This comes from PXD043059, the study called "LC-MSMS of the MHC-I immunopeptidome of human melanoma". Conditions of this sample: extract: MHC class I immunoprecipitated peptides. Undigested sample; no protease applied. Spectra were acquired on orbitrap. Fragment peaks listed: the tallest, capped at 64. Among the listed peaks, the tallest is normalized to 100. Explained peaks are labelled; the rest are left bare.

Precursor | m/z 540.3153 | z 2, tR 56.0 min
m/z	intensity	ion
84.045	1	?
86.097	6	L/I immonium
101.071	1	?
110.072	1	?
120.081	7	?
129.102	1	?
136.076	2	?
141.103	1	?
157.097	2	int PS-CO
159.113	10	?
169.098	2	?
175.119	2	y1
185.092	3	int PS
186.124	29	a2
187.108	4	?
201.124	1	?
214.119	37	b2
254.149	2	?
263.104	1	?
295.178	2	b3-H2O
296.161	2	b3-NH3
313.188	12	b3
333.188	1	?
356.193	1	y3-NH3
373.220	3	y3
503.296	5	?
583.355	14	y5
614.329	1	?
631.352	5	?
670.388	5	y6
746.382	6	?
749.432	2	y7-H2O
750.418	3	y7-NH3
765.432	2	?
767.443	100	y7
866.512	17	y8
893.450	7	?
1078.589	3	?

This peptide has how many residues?
It has 10 residues.

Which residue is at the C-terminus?
Arginine (R)

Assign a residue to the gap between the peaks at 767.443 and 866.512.
gap=99.069; residue=valine (V); residue mass=99.068

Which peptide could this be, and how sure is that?
NVVPSPLPTR
Match confidence: firm, 99%

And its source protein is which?
Calcium-regulated heat-stable protein 1 (CARHSP1, Q9Y2V2), residues 37 to 46.